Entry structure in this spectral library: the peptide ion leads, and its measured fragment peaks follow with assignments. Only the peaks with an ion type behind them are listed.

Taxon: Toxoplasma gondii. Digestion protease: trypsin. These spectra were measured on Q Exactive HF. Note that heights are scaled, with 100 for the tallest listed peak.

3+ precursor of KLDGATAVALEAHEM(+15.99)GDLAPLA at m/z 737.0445
203.1387	17	y2
230.1128	28	internal GAT
242.1883	6	b2
244.0923	6	internal DGA
282.1806	6	y3-H2O
300.1912	100	y3
357.2129	7	b3
371.2253	6	y4
414.2338	5	b4
639.3475	6	b13++
657.3517	9	b7
703.8709	10	b14++
756.4213	12	b8
777.3805	9	b15++
827.4569	10	b9
863.4077	78	b17++
919.9553	34	b18++
940.5305	10	b10
946.9598	9	b19-NH3++
955.4644	43	b19++
Conf.: 99%

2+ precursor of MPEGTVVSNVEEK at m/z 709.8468
102.0552	12	E immonium
104.0532	45	M immonium
129.1023	18	y1-H2O
130.0866	8	y1-NH3
147.1126	20	y1
199.1077	23	internal PE-CO
201.1057	23	a2
227.1023	40	internal PE
229.0992	23	b2
258.1448	26	y2-H2O
276.1545	29	y2
284.1241	31	internal PEG
301.1516	9	internal VSN
340.1296	4	b3-H2O
358.1403	57	b3
385.1708	18	internal PEGT
387.1842	20	y3-H2O
405.1967	13	y3
484.2385	12	internal PEGTV
498.1979	11	b5-H2O
504.2615	6	y4
516.2103	10	b5
583.3080	12	internal PEGTVV
597.2726	9	b6-H2O
615.2808	10	b6
618.3102	17	y5
635.3163	28	y12-H2O++
644.3249	100	y12++
700.8393	12	p-H2O++
705.3386	80	y6
714.3475	10	b7
804.4077	75	y7
903.4752	42	y8
915.4267	8	b9
1004.5219	21	y9
1043.5328	8	y10-H2O
1044.5121	7	y10-NH3
1061.5457	93	y10
1190.5828	55	y11
1287.6450	32	y12
Conf.: 99%

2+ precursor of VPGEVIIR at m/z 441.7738
70.0657	67	P immonium
72.0813	34	V immonium
84.0449	4	E-H2O immonium
86.0969	45	L/I immonium
102.0552	5	E immonium
127.0862	2	internal PG-CO
155.0809	10	internal PG
158.0924	3	y1-NH3
169.1330	8	a2
175.1187	14	y1
197.1291	12	b2
284.1223	11	internal PGE
288.2010	3	y2
383.1894	5	b4
392.2393	100	y7++
401.2862	10	y3
500.3537	16	y4
629.3960	10	y5
686.4187	49	y6
783.4670	10	y7
Conf.: 99%

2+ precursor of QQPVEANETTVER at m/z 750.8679
175.1206	11	y1
239.1138	29	b2-H2O
240.0982	17	b2-NH3
257.1246	20	b2
326.1719	16	internal PVE
403.2255	8	y3
436.2216	10	b4-NH3
605.3245	8	y5
622.8098	22	y11++
741.8607	28	p-H2O++
848.4142	15	y7
919.4497	38	y8
1048.4933	36	y9
1147.5533	10	y10
1244.6121	100	y11
Conf.: 99%

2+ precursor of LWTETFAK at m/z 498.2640
84.0446	12	E-H2O immonium
84.0813	16	K-NH3 immonium
86.0968	100	L/I immonium
102.0552	21	E immonium
120.0809	64	F immonium
129.1017	11	y1-H2O
130.0866	13	y1-NH3
147.1127	16	y1
159.0913	16	W immonium
218.1514	10	y2
272.1771	25	a2
300.1713	21	b2
365.2163	12	y3
466.2629	11	y4
696.3571	50	y6
Conf.: 99%

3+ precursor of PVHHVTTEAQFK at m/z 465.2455
110.0718	100	H immonium
120.0809	31	F immonium
129.1029	24	y1-H2O
147.1124	34	y1
169.1340	82	a2
209.1387	25	internal VH-CO
236.1270	36	b4++
237.1346	42	internal VH
247.1283	23	internal HH-CO
275.1254	32	internal HH
285.6618	20	b5++
294.1821	37	y2
327.1792	22	b6-H2O++
334.1864	52	b3
374.1924	22	internal VHH
405.2118	16	y3-NH3
443.2516	28	a4
471.2493	88	b4
493.2769	47	y4
622.3203	30	y5
723.3631	37	y6
824.4180	82	y7
923.4821	42	y8
1060.5487	24	y9
Conf.: 99%